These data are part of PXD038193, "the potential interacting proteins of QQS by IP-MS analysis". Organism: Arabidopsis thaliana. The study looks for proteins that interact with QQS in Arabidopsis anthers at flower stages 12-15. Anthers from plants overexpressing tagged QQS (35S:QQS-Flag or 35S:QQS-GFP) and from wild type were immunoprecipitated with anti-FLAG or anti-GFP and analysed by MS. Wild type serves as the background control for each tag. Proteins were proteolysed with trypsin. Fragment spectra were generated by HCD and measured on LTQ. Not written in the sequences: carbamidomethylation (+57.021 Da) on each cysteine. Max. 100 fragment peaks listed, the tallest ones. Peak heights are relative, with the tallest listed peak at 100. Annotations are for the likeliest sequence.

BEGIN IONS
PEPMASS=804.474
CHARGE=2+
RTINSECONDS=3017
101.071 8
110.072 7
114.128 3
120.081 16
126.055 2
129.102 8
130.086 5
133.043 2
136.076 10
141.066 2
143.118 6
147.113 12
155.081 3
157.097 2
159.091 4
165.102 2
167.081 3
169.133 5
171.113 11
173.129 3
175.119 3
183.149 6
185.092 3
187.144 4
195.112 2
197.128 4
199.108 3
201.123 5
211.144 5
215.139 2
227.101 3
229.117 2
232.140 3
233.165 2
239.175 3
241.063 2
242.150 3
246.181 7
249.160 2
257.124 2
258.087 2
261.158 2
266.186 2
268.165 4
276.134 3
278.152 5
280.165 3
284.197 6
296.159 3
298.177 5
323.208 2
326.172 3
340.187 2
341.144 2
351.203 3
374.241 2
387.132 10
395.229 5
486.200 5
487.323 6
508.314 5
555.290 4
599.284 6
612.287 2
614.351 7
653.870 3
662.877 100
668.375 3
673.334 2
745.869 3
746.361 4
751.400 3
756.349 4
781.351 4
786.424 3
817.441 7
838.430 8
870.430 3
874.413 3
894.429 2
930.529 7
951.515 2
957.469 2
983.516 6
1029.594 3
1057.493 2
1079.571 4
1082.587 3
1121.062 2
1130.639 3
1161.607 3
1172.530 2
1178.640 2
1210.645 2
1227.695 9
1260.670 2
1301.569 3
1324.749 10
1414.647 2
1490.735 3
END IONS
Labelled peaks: 147.11 is y1 | 246.18 is y2 | 374.24 is y3 | 487.32 is y4 | 817.44 is y7 | 930.53 is y8 | 1029.59 is y9 | 1130.64 is y10 | 1227.70 is y11 | 614.35 is y11^2 | 1324.75 is y12 | 662.88 is y12^2 | 171.11 is b2 | 284.20 is b3 | 129.10 is y1-H2O | 130.09 is y1-NH3 | 653.87 is y12-H2O^2 | 266.19 is b3-H2O | 143.12 is a2 | 173.13 is internal-TV-CO | 183.15 is internal-LP-CO | 195.11 is internal-PP | 199.11 is internal-PT | 201.12 is internal-TV | 211.14 is internal-LP | 229.12 is internal-DL | 242.15 is internal-LQ | 278.15 is internal-PPT-H2O | 280.17 is internal-PTV-H2O | 296.16 is internal-PPT | 298.18 is internal-PTV | 395.23 is internal-PPTV | 508.31 is internal-PPTVI | 101.07 is imm(Q)
Match: GLLPPTVISQDLQVK (prob. 99%)
Molecular formula: C73H126N18O22 | Calculated monoisotopic mass: 1606.9294 Da | Share of listed intensity explained: 55% | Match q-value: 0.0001 | Neutral mass: 1606.933 Da | Stretches of unproven order: G1-L2, S9-D11